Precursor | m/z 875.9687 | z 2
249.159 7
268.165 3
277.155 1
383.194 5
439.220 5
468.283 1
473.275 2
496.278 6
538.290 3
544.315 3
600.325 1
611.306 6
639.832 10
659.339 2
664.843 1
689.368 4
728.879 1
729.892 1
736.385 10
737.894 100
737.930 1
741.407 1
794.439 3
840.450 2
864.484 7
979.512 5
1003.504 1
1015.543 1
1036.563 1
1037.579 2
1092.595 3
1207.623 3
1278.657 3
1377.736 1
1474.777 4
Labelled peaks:
- 439.220: y3
- 538.290: y4
- 736.385: y6
- 864.484: y7
- 979.512: y8
- 1377.736: y12
- 689.368: y12 2+
- 1474.777: y13
- 737.894: y13 2+
- 794.439: y14 2+
- 277.155: b2
- 1015.543: b9
- 249.159: a2
- 496.278: internal PIAN[+0.9840]V
- 611.306: internal PIAN[+0.9840]VD
Possible sequences:
* YIPIAN[+0.9840]VDKPTVYEK (90%)
Modifications: deamidation on N6
Precursor mass error: +2.3 ppm
Intensity explained: 77%
Precursor neutral mass: 1749.923 Da
Order not shown by the fragments: I4-V7, P10-T11, Y13-K15

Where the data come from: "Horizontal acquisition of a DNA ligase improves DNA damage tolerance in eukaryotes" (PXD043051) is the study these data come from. This one is from Adineta vaga. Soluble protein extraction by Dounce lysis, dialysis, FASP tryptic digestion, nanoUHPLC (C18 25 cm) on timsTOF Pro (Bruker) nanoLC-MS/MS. Conditions of this sample: material: whole animal soluble protein extract. Cleavage enzyme: trypsin. What were the spectra measured on? timsTOF Pro.